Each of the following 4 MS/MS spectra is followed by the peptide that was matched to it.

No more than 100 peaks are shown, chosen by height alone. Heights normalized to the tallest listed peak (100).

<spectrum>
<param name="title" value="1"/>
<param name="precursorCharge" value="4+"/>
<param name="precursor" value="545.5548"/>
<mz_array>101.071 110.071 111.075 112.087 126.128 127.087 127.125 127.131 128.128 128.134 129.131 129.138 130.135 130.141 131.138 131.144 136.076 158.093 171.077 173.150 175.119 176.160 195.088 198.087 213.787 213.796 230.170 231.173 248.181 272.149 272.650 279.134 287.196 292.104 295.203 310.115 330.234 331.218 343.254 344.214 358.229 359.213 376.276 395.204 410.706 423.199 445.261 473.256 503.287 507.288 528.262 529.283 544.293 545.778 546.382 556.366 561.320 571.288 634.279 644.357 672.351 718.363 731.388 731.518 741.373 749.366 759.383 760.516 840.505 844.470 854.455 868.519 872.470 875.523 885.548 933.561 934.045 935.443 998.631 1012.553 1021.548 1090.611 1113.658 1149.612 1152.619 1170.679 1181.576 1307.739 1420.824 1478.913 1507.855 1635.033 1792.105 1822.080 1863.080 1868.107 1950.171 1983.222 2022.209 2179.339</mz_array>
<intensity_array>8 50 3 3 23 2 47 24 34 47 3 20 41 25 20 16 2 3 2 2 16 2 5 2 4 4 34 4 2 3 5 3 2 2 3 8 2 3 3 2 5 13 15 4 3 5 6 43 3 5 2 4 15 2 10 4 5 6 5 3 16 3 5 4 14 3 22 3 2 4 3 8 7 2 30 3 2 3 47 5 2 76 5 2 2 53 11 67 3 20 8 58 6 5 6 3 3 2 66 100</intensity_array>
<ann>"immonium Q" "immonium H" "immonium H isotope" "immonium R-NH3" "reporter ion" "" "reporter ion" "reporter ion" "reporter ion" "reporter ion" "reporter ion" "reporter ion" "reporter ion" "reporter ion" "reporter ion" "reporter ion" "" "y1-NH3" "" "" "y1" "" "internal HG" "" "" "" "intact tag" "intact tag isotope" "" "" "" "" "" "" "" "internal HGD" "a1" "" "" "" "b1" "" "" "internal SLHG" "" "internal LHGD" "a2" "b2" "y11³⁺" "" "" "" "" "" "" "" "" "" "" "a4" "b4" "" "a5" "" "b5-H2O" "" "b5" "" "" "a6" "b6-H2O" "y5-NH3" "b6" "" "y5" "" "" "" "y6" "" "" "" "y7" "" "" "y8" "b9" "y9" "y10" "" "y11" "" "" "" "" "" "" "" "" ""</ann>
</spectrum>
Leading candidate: (+229.16)-QDAQSLHGDIPQK(+229.16)QR [99%]

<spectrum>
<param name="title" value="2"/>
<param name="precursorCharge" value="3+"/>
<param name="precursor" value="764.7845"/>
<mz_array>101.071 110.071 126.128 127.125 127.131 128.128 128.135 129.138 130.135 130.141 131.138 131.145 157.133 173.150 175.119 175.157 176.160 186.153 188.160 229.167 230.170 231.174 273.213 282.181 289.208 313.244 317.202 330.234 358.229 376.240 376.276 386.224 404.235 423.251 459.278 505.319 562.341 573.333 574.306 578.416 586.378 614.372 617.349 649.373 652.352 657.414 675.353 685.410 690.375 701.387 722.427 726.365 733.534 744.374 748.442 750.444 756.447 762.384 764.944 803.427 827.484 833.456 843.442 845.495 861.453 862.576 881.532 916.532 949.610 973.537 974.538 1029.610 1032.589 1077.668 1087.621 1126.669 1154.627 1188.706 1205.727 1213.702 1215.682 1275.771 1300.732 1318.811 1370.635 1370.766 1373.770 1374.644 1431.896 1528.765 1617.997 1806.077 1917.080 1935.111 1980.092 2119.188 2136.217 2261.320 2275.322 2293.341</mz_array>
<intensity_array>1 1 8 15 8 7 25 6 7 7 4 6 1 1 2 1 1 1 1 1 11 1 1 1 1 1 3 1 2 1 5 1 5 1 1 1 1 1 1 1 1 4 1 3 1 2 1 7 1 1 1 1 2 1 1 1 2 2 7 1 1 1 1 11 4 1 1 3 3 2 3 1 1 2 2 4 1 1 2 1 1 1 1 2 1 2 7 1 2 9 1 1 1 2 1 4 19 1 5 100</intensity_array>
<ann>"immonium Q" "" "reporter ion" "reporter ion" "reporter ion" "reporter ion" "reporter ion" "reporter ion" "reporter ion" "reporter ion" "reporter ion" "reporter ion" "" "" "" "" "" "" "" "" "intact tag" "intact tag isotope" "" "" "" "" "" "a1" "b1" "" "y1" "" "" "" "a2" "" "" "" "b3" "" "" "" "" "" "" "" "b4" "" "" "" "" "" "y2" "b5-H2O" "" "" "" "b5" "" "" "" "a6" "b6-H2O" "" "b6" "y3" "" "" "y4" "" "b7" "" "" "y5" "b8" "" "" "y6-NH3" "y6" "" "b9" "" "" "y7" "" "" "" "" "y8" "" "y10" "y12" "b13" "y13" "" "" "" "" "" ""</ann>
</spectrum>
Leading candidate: (+229.16)-QESTSVLLQQSEK(+229.16)K(+229.16) [99%]

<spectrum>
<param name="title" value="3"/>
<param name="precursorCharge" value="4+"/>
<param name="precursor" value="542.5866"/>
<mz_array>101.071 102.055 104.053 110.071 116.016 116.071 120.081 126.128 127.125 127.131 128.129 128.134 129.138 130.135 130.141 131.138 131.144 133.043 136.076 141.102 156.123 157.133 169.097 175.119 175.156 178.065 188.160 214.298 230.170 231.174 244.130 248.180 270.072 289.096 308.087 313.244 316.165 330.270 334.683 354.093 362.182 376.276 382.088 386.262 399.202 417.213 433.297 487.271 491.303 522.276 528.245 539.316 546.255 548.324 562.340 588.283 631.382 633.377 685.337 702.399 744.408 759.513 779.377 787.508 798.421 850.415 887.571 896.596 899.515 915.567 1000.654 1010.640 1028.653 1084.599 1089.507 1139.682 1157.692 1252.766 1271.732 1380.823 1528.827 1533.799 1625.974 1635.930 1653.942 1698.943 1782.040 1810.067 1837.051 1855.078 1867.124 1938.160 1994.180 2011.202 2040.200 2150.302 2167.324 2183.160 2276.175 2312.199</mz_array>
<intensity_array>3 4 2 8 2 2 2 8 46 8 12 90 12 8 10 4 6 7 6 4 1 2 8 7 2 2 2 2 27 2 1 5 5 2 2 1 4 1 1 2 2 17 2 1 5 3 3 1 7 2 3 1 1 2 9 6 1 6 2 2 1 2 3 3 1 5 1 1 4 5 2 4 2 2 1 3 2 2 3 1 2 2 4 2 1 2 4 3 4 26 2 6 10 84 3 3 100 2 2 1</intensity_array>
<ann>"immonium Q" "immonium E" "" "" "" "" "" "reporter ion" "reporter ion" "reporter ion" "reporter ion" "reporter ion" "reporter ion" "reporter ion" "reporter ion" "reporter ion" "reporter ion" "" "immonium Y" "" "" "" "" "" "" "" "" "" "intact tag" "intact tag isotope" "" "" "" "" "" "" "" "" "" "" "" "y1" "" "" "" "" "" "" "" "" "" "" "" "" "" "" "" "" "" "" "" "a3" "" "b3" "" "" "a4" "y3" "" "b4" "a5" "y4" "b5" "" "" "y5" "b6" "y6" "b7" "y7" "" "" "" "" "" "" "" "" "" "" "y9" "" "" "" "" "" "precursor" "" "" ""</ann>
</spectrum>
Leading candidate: (+229.16)-AK(+229.16)EQIENYK(+229.16)K(+229.16) [90%]

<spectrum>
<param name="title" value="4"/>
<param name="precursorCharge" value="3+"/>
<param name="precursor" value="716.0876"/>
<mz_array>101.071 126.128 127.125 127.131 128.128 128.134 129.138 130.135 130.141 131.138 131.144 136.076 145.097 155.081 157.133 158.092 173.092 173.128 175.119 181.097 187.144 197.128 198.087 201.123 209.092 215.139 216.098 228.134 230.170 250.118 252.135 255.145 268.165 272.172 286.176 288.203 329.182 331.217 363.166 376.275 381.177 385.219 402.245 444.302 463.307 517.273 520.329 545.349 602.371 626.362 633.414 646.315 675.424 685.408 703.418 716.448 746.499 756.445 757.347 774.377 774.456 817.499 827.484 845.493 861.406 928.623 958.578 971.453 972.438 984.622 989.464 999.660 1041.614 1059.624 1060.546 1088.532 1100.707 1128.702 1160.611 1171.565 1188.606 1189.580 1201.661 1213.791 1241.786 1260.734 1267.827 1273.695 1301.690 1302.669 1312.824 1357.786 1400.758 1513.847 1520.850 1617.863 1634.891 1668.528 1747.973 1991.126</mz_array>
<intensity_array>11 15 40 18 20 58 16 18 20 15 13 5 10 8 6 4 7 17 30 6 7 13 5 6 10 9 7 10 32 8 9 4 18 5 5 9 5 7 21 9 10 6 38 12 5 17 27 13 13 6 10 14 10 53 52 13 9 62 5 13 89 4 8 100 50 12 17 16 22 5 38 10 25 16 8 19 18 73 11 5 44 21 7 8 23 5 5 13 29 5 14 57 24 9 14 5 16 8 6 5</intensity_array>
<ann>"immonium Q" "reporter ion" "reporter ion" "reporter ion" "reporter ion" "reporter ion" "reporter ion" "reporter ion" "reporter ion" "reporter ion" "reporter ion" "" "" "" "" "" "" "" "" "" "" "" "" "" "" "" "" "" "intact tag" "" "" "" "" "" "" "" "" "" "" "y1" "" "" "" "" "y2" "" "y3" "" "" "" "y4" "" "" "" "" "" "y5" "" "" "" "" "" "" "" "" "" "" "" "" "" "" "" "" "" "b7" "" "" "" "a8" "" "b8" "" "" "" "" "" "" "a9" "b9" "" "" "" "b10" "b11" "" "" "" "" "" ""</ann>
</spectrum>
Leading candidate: (+229.16)-ISREESEQIVLIGSK(+229.16) [90%]

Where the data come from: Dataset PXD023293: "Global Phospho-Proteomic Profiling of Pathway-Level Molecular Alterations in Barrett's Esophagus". Origin (species): Homo sapiens. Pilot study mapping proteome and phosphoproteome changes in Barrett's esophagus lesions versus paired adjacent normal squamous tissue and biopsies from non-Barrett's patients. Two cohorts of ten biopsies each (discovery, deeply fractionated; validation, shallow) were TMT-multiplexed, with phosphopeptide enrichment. Protease for the digest: trypsin. Measured on Q Exactive HF-X. These are deconvoluted peaks, so an ion of higher charge, the precursor included, can appear at its 1+ m/z.